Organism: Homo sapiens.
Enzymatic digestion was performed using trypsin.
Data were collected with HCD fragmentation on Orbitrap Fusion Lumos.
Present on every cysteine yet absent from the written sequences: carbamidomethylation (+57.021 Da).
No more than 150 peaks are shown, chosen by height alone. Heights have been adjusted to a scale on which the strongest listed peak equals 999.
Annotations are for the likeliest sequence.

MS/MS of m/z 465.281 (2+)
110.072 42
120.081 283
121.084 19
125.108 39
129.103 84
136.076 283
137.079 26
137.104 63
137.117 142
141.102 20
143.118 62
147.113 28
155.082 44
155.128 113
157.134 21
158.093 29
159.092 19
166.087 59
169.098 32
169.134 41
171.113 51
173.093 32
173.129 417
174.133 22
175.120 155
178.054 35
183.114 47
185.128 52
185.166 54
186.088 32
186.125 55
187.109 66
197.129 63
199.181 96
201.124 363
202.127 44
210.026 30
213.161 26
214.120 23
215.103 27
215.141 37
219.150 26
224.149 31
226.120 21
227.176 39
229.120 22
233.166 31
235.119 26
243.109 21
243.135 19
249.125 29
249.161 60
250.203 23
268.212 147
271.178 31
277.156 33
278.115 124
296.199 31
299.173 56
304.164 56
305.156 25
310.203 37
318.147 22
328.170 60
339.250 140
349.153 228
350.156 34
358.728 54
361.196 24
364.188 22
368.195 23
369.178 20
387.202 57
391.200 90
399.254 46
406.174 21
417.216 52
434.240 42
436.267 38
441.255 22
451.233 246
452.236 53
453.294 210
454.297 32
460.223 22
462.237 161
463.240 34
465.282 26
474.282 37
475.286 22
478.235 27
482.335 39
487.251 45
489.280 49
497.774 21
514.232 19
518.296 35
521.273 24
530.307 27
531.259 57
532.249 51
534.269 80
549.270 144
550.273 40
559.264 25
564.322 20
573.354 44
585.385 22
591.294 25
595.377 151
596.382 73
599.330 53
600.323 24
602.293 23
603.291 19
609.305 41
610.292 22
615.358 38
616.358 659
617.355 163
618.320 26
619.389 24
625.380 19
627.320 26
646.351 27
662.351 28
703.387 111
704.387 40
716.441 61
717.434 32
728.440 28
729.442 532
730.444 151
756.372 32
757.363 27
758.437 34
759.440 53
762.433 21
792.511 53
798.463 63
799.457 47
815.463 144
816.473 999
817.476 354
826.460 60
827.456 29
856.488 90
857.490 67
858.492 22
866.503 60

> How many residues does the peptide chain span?
8 residues in total.

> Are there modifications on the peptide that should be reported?
Yes. Modification entry: a heavy SILAC label on K8.

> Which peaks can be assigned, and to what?
* 136.076 = Imm-Y
* 137.079 = Imm-Y isotope
* 137.117 = y1-H2O
* 155.128 = y1
* 157.134 = int. AL-CO
* 158.093 = int. NA-CO
* 173.129 = a2
* 174.133 = a2 isotope
* 183.114 = b2-H2O
* 185.128 = int. AL
* 186.088 = int. NA
* 201.124 = b2
* 202.127 = b2 isotope
* 249.161 = int. IY-CO
* 250.203 = y2-H2O
* 268.212 = y2
* 277.156 = int. IY
* 278.115 = int. YN
* 296.199 = b3-H2O
* 299.173 = int. NAL
* 339.250 = y3
* 349.153 = int. YNA
* 350.156 = int. YNA isotope
* 364.188 = int. SIY
* 391.200 = int. IYN
* 436.267 = y4-NH3
* 453.294 = y4
* 454.297 = y4 isotope
* 462.237 = int. IYNA
* 463.240 = int. IYNA isotope
* 465.282 = parent 2+
* 478.235 = int. SIYN
* 599.330 = y5-NH3
* 616.358 = y5
* 662.351 = b6
* 729.442 = y6
* 730.444 = y6 isotope
* 798.463 = y7-H2O
* 816.473 = y7
* 817.476 = y7 isotope

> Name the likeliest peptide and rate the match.
LSIYNALK[+8.0142] (0.99)

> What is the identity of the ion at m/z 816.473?
You are looking at y7 at m/z 816.473, which corresponds to the last 7 residues (SIYNALK), charge 1+.

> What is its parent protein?
Plectin (PLEC, Q15149), residues 3175 to 3182.